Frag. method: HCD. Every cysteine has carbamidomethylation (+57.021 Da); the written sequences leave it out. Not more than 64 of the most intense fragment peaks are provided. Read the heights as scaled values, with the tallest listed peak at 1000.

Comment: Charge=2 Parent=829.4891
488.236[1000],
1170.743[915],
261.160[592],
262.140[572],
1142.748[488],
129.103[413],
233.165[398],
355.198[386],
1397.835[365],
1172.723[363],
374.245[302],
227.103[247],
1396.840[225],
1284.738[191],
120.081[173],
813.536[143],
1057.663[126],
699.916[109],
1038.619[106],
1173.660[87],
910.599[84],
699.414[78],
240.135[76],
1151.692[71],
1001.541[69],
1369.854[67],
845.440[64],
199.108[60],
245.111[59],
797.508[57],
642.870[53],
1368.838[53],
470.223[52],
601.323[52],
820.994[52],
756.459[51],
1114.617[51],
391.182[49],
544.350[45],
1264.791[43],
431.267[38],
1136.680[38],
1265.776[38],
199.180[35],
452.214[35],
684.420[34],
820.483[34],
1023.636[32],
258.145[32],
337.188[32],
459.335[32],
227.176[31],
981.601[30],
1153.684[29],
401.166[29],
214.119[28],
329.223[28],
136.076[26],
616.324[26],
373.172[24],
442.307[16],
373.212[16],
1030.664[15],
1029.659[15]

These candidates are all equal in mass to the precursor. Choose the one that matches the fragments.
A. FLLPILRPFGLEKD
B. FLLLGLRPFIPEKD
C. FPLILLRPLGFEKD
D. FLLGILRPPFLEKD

B, sequence FLLLGLRPFIPEKD.

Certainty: confident
Peak annotations: 120.081 imm. F; 199.108 int(PE-CO); 199.180 int(LL-CO); 227.103 int(PE); 227.176 int(LL); 233.165 a2; 240.135 int(EK-H2O); 245.111 y2-NH3; 258.145 int(EK); 261.160 b2; 262.140 y2; 337.188 int(PEK-H2O); 355.198 int(PEK); 373.172 y3-H2O; 374.245 b3; 391.182 y3; 470.223 y4-H2O; 488.236 y4; 544.350 b5; 601.323 y5; 642.870 y11²⁺; 699.414 y12²⁺; 699.916 y12²⁺ M+1; 813.536 b7; 820.483 prec-H2O²⁺; 845.440 y7; 910.599 b8; 1001.541 y8; 1029.659 a9; 1030.664 a9 M+1; 1057.663 b9; 1114.617 y9; 1142.748 a10; 1170.743 b10; 1284.738 y11; 1368.838 a12; 1396.840 b12; 1397.835 y12